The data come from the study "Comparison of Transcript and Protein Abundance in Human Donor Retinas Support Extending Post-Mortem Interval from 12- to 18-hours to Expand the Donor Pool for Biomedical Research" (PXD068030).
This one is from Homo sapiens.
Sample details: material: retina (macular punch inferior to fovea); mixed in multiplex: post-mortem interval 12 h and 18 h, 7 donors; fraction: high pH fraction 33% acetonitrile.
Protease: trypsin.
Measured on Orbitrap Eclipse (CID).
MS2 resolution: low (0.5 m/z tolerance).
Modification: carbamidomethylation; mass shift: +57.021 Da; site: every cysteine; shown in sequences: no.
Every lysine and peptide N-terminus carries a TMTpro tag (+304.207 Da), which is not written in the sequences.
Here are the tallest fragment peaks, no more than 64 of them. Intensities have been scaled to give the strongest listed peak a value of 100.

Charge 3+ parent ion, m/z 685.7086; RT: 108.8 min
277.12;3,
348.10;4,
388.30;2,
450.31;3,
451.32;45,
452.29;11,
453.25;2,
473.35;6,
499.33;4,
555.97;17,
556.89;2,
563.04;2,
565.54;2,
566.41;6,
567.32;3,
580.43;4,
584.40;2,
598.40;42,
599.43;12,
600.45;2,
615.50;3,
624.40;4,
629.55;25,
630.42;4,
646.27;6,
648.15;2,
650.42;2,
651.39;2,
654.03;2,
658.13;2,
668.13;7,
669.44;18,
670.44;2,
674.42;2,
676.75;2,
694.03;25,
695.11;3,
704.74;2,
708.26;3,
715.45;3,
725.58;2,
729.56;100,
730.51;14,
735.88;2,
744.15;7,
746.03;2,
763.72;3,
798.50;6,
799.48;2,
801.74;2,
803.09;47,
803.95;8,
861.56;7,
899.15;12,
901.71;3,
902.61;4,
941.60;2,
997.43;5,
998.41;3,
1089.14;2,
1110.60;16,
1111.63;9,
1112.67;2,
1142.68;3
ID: LFEDMGLFEAFK - 0.99
Modifications: only the fixed ones; Molecular formula: C85[13C]14H149N15[15N]4O25S; Error: -0.2 ppm; Share of listed intensity explained: 72%; Cleavages seen: 6 of 11; Protein match: cGMP-inhibited 3',5'-cyclic phosphodiesterase 3A (PDE3A, Q14432); Species: Homo sapiens
Ions assigned: y1 (451.32), y1 iso1 (452.29), y5^2+ (473.35), b6^2+ (499.33), b7^2+ (555.97), y2-H2O (580.43), y2 (598.40), y2 iso1 (599.43), b8^2+ (629.55), y3 (669.44), y3 iso1 (670.44), b9^2+ (694.03), b10^2+ (729.56), y4 (798.50), y4 iso1 (799.48), b11^2+ (803.09), b6 (997.43), b6 iso1 (998.41), b7 (1110.60), b7 iso1 (1111.63)